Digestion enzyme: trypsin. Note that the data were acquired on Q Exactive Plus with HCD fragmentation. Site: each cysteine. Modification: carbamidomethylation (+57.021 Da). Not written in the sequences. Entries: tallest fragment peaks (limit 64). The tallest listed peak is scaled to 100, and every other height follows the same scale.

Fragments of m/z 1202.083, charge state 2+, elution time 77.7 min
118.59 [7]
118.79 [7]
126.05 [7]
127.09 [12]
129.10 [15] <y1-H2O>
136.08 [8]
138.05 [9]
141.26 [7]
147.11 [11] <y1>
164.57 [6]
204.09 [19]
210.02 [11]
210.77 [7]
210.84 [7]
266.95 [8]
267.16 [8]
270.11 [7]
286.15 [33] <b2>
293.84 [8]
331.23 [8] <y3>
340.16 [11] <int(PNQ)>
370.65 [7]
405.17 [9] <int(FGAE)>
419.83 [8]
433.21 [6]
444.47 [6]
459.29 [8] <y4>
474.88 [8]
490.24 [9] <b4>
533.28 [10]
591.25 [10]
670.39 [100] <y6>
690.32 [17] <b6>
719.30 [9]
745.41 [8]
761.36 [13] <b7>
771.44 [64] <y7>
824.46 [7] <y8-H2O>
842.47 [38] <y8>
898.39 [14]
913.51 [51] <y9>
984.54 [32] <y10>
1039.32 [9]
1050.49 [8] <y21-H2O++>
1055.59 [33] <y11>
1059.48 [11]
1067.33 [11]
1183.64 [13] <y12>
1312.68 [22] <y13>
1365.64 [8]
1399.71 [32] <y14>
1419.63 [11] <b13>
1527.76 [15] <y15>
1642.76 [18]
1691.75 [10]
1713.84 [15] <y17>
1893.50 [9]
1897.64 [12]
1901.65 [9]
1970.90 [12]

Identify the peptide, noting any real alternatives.
VWFGAEADQSEQAAAATPNQIAK
Match confidence: secure, 99%

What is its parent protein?
tRNA-binding domain-containing protein (AXG93_3911s1300, A0A176W313), residues 198 to 220 (not unique: other genes encoding it, 1).

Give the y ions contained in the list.
y1, y3, y4, y6, y7, y8, y9, y10, y11, y12, y13, y14, y15 and y17.

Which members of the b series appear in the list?
b2, b4, b6, b7 and b13.